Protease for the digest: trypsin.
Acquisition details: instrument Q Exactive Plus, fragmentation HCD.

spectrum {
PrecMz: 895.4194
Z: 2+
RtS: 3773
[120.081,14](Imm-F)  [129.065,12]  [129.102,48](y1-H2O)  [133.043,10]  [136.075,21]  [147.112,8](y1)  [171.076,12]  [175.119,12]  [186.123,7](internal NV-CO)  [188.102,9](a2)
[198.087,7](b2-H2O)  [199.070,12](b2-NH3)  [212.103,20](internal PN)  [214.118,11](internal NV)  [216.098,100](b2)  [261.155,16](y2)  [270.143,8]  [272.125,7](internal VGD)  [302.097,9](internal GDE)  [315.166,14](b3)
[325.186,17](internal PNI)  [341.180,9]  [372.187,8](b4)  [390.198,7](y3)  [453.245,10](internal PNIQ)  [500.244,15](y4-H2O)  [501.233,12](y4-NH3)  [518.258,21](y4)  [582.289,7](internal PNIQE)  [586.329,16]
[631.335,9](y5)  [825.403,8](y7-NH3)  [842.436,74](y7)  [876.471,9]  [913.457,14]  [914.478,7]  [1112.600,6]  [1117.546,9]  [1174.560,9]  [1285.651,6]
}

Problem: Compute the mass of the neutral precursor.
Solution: (m/z − 1.00728) × 2 = 1788.824 Da.

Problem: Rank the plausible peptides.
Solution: TNVGDEGGFAPNIQENK (high)

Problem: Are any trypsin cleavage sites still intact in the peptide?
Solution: None were missed.

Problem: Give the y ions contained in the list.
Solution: y1, y2, y3, y4, y5 and y7.